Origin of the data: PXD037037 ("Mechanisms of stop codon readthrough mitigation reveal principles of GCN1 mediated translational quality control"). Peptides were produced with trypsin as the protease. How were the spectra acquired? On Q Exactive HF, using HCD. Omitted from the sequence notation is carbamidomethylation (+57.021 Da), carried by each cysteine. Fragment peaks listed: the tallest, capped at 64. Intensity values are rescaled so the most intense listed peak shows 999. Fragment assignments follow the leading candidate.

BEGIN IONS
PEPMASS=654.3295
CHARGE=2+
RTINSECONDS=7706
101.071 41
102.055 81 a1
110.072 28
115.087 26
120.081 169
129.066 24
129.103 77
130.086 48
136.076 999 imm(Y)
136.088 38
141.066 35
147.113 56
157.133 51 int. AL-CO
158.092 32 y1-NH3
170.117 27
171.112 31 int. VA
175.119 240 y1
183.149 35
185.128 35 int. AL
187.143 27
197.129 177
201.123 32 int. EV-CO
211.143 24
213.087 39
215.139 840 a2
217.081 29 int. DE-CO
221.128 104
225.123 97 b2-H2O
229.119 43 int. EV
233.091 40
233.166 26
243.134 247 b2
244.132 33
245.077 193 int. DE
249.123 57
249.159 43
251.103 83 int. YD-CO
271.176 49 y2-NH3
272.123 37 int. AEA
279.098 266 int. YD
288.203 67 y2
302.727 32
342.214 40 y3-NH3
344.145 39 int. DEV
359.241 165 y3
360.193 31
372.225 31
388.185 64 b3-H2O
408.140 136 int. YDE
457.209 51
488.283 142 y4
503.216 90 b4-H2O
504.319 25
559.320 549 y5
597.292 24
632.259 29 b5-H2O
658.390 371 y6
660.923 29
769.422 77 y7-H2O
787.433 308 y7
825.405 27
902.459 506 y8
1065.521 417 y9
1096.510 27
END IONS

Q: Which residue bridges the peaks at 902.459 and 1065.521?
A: The separation is 163.062, consistent with tyrosine (Y) at residue mass 163.063.

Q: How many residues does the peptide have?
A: 11 amino acid residues.

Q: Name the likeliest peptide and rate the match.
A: ELYDEVAEALR
Conf.: near certain, 99%

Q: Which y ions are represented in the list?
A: y1, y2, y3, y4, y5, y6, y7, y8 and y9.

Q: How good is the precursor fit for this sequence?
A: A theoretical m/z of 654.3275 puts the error at +3.0 ppm.

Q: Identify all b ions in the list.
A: b2.